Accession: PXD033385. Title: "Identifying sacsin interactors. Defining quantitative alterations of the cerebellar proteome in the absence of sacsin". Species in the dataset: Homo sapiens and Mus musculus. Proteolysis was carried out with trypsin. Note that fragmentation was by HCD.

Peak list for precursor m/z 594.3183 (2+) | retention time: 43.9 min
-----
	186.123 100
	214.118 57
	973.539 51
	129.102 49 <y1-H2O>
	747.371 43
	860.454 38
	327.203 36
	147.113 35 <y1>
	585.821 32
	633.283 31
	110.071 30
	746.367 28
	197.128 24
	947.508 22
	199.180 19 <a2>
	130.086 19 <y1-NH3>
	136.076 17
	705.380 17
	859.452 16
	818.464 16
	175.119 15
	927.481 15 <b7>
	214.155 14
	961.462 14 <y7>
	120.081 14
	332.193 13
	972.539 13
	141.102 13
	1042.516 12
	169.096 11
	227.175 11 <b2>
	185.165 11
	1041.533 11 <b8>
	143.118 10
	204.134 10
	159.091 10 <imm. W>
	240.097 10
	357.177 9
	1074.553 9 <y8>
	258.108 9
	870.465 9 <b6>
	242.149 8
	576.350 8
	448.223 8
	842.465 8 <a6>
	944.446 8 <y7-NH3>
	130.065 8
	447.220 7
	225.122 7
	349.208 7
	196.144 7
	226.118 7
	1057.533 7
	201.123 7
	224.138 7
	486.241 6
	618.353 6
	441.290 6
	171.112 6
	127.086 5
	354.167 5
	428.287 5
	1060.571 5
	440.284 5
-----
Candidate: ILDRWWGNK [0.99]
PTMs: none | Elemental formula: C56H82N16O13 | Precursor error: -2.3 ppm | Explained intensity: 20% | Organism: Mus musculus
Probable co-eluting peptide: NVLLLGEDGAGK, 2+, precursor 593.33. Ions: 204.134: y2; 214.118: b2; 327.203: b3; 332.193: y4; 440.284: b4; 447.220: y5; 633.283: y7; 746.367: y8; 859.452: y9; 972.539: y10